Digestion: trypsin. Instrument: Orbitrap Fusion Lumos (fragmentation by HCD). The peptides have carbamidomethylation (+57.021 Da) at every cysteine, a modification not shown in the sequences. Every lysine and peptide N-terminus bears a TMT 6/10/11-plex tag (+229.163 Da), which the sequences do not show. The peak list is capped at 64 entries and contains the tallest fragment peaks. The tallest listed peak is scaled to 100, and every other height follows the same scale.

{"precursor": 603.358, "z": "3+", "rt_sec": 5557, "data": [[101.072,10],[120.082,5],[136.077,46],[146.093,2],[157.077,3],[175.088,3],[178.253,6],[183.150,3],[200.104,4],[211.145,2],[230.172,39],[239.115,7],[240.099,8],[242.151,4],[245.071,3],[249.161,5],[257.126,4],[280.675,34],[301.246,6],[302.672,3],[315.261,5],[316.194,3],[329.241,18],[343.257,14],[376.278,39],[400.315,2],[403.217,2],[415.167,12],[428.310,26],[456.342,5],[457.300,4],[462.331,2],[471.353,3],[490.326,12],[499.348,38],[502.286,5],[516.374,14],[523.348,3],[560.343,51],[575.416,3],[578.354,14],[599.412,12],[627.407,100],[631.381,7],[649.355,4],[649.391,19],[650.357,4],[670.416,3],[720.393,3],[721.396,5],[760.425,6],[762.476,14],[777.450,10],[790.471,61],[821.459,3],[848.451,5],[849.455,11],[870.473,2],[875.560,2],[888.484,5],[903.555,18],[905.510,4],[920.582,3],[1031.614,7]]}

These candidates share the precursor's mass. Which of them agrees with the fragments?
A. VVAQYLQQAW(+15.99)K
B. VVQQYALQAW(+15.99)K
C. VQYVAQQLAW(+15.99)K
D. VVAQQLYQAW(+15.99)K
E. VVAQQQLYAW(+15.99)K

Select A (VVAQYLQQAW(+15.99)K). b and y ion matches: 12 for A, 7 for B, 7 for C, 9 for D and 7 for E.

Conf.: probable
Peak annotations: {"376.28": "y1", "578.35": "y2", "649.39": "y3", "777.45": "y4", "905.51": "y5", "329.24": "b1", "428.31": "b2", "499.35": "b3", "627.41": "b4", "790.47": "b5", "903.56": "b6", "1031.61": "b7", "560.34": "y2-H2O", "631.38": "y3-H2O", "760.43": "y4-NH3", "888.48": "y5-NH3", "301.25": "a1", "400.32": "a2", "471.35": "a3", "599.41": "a4", "762.48": "a5", "875.56": "a6", "200.10": "int. AQ", "242.15": "int. LQ", "257.13": "int. QQ", "101.07": "imm(Q)", "136.08": "imm(Y)", "230.17": "cleaved tag"}